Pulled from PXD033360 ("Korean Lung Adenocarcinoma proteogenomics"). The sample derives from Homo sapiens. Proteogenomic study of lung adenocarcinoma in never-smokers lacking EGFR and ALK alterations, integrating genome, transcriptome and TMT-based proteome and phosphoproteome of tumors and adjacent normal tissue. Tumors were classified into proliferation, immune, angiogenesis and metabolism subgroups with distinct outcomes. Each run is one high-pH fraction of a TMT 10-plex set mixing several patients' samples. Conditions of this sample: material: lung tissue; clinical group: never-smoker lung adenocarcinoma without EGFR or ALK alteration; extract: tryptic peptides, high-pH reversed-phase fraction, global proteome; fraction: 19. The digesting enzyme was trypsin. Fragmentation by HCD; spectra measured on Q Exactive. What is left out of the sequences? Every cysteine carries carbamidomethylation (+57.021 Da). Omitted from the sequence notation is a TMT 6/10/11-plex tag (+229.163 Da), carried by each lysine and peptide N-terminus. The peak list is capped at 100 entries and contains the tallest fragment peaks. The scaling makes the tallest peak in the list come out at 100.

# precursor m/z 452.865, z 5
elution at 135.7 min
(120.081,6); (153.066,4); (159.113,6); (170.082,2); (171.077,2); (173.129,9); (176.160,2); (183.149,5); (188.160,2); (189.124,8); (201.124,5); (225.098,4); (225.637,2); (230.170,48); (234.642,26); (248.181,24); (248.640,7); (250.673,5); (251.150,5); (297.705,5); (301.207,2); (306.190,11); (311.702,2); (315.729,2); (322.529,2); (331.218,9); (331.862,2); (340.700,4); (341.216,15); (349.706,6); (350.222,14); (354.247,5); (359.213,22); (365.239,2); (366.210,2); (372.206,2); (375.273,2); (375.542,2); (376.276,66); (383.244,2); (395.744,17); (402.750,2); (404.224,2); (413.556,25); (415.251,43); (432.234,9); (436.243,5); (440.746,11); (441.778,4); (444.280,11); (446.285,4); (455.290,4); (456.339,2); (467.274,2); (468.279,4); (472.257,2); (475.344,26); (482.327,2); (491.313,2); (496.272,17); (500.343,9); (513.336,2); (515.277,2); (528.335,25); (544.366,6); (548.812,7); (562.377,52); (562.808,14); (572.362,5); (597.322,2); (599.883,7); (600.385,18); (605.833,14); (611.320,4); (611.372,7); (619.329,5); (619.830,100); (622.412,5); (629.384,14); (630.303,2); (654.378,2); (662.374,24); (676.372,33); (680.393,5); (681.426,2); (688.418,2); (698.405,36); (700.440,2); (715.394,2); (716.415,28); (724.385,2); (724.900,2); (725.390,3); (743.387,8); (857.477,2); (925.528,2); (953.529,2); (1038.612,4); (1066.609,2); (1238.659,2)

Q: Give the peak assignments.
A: {"225.098": "int(HS)", "230.170": "cleaved tag", "248.640": "b2++", "251.150": "int(HL)", "331.218": "a1", "331.862": "b6+++", "341.216": "y4-H2O++", "350.222": "y4++", "359.213": "b1", "375.542": "b7+++", "376.276": "y1", "413.556": "b8+++", "432.234": "b5-NH3++", "440.746": "b5++", "446.285": "y6-H2O++", "455.290": "y6++", "468.279": "a2", "472.257": "int(LMNL)", "475.344": "y2", "496.272": "b2", "515.277": "int(RLMN)", "544.366": "y3-H2O", "562.377": "y3", "562.808": "b7++", "611.320": "b8-NH3++", "619.830": "b8++", "676.372": "b9++", "681.426": "y4-H2O", "724.385": "b4", "724.900": "b10++", "1238.659": "b8"}

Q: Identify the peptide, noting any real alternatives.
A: EHLDRLMNLPLHSVK (99%)